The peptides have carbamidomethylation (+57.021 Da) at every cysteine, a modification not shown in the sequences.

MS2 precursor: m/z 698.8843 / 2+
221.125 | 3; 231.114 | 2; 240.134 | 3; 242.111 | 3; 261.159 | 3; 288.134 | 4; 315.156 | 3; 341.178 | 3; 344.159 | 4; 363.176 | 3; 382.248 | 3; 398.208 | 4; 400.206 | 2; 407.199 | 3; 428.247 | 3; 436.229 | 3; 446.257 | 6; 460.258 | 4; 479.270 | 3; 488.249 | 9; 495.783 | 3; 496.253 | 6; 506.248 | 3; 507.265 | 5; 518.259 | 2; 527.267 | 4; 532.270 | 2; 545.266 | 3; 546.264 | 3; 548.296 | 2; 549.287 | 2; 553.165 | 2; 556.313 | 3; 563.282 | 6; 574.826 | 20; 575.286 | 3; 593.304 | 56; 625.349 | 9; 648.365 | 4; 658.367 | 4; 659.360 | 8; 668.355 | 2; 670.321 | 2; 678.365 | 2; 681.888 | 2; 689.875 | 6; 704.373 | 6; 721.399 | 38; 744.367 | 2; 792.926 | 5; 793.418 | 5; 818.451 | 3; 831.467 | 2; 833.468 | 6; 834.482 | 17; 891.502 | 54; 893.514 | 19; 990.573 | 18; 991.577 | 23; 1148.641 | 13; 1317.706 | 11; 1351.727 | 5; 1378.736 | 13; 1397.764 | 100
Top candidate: FTGTVGIKPTYGR (confidence 0.99)
Modified residues: none; Calculated mass: 1395.7510 Da; Precursor error: +2.1 ppm; Matched intensity: 48%; Backbone bonds with an ion: 8 of 12; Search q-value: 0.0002; Protein's organism: Caulobacter vibrioides; Precursor neutral mass: 1395.754 Da; Residues the ladder does not order: G3-T4, T10-R13
Peak labels:
221.125 | 3 "a2+"; 231.114 | 2 "b2-H2O+"; 240.134 | 3 "?"; 242.111 | 3 "?"; 261.159 | 3 "?"; 288.134 | 4 "b3-H2O+"; 315.156 | 3 "?"; 341.178 | 3 "?"; 344.159 | 4 "?"; 363.176 | 3 "?"; 382.248 | 3 "?"; 398.208 | 4 "?"; 400.206 | 2 "?"; 407.199 | 3 "?"; 428.247 | 3 "?"; 436.229 | 3 "?"; 446.257 | 6 "y8++"; 460.258 | 4 "?"; 479.270 | 3 "?"; 488.249 | 9 "b5-H2O+"; 495.783 | 3 "?"; 496.253 | 6 "y4+"; 506.248 | 3 "?"; 507.265 | 5 "?"; 518.259 | 2 "?"; 527.267 | 4 "?"; 532.270 | 2 "?"; 545.266 | 3 "b6-H2O+"; 546.264 | 3 "?"; 548.296 | 2 "?"; 549.287 | 2 "?"; 553.165 | 2 "?"; 556.313 | 3 "?"; 563.282 | 6 "b6+"; 574.826 | 20 "y11++"; 575.286 | 3 "?"; 593.304 | 56 "y5+"; 625.349 | 9 "y12++"; 648.365 | 4 "?"; 658.367 | 4 "?"; 659.360 | 8 "?"; 668.355 | 2 "?"; 670.321 | 2 "?"; 678.365 | 2 "?"; 681.888 | 2 "?"; 689.875 | 6 "precursor-H2O++"; 704.373 | 6 "y6-NH3+"; 721.399 | 38 "y6+"; 744.367 | 2 "?"; 792.926 | 5 "?"; 793.418 | 5 "?"; 818.451 | 3 "?"; 831.467 | 2 "?"; 833.468 | 6 "?"; 834.482 | 17 "y7+"; 891.502 | 54 "y8+"; 893.514 | 19 "?"; 990.573 | 18 "y9+"; 991.577 | 23 "?"; 1148.641 | 13 "y11+"; 1317.706 | 11 "?"; 1351.727 | 5 "?"; 1378.736 | 13 "?"; 1397.764 | 100 "?"

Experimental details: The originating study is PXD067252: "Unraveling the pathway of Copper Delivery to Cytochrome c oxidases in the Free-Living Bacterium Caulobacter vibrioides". Species sampled: Caulobacter vibrioides NA1000. Sample conditions: strain: NA1000; material: whole cells. Protease: trypsin. The mass spectrometer used for acquisition was timsTOF Pro.